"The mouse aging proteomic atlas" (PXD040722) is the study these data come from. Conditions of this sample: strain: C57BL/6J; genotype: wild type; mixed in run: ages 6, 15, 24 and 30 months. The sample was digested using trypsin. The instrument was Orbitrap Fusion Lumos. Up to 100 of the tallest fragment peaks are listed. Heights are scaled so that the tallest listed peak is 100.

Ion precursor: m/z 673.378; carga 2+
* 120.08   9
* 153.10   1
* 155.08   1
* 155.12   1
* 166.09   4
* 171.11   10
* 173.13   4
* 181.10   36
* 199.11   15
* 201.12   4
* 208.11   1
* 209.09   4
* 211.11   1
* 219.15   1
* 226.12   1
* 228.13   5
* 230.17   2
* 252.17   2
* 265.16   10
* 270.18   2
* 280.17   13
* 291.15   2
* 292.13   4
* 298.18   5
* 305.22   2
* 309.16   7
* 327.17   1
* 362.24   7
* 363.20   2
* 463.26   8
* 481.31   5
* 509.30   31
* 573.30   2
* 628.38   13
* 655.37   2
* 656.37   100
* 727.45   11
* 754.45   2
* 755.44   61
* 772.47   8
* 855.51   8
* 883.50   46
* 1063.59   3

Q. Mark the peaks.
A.
mz,ion
656.37,b(3)
755.44,b(4)
883.50,b(5)
181.10,int PT-H2O
509.30,b(2)
199.11,int PT
280.17,int PTV-H2O
628.38,a(3)
727.45,a(4)
171.11,int PT-CO
265.16,y(2)
120.08,immonium F
463.26,y(4)
855.51,a(5)
362.24,b(1)
309.16,int QPT-H2O
228.13,int VQ
298.18,int PTV
481.31,a(2)
166.09,y(1)
201.12,int TV
173.13,int TV-CO
1063.59,b(7)-H2O
573.30,y(5)-H2O
305.22,intact tag
226.12,int QP
327.17,int QPT

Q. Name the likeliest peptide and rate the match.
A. [+304.2071]-GFFVQPTVF
Confidence: 0.99

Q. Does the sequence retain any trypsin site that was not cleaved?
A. Zero.

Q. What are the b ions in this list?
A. b1, b2, b3, b4 and b5.

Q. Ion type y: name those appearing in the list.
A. y1, y2 and y4.